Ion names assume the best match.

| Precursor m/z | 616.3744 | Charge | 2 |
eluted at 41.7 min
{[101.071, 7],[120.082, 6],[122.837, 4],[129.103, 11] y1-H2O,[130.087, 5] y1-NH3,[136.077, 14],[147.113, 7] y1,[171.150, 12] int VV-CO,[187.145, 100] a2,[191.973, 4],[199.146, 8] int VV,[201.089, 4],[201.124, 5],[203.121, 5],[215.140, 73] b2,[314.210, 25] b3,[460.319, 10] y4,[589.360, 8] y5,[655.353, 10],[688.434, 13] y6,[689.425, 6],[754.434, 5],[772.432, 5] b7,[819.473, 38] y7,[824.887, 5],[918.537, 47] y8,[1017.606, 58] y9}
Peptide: TIVVMVETLVK, probability 0.99
Elemental formula: C56H102N12O16S | Theoretical neutral mass: 1230.7257 Da | Mass error: +6.9 ppm | Explained intensity: 85% | Bonds covered: 7 of 10 | From protein: Small ribosomal subunit protein uS17 (rpsQ, A0A4P6HP26) | Location: 23-33 | Stretches of unproven order: T1-I2, T8-V10

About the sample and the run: Sample conditions: material: cells; genotype: wild type; treatment: electron donor: methanol; dose: 20 mM; medium: sulfate basal medium with cobalt and vitamin B12; time: mid-exponential phase. The protease used was trypsin. The mass spectrometer used was Orbitrap Exploris 480, with HCD as the fragmentation method.